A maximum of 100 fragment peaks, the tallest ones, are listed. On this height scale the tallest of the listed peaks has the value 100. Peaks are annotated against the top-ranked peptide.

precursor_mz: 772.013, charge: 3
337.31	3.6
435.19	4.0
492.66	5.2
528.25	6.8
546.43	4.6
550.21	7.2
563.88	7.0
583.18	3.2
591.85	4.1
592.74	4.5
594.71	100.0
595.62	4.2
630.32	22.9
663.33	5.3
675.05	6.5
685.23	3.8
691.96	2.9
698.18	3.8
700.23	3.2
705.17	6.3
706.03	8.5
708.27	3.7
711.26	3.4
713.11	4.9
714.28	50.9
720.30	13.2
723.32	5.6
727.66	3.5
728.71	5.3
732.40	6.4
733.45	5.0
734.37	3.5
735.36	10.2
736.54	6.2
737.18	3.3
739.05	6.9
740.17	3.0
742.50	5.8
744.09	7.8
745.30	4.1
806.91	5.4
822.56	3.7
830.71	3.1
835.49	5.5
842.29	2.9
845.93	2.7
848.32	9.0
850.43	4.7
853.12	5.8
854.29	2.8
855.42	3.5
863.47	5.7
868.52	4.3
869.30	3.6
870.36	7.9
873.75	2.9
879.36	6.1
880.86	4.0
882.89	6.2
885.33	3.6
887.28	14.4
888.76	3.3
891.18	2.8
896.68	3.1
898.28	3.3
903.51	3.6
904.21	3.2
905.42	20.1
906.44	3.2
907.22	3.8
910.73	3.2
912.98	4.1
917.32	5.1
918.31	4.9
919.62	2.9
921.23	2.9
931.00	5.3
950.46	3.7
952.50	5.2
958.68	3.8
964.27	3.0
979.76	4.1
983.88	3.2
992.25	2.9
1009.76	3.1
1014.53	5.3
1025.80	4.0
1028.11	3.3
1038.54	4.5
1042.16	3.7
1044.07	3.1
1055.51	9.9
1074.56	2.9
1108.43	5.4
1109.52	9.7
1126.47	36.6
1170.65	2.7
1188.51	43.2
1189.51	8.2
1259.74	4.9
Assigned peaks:
- y10++, 594.71
- y13++, 714.28
- y10, 1188.51
- b12, 1126.47
- y11++, 630.32
- y8, 905.42
- b9, 887.28
- y6, 720.30
- b11, 1055.51
- b12-NH3, 1109.52
- y7, 848.32
- y10 isotope, 1189.51
- b9-NH3, 870.36
- y4, 550.21
- y15++, 806.91
- y5, 663.33
- y3, 435.19
- y17++, 950.46
- y8 isotope, 906.44
Sequence: GNAGDC[Propionamide]LANPAAPWGQGIDMER - 70%
Neutral mass: 2313.017 Da

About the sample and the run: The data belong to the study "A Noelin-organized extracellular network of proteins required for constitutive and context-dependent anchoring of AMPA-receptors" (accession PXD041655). Species listed for the study: Mus musculus and Rattus norvegicus. Enzyme used for proteolysis: trypsin. The method of fragmentation was CID. The fragment scans are low resolution (about ±0.5 m/z).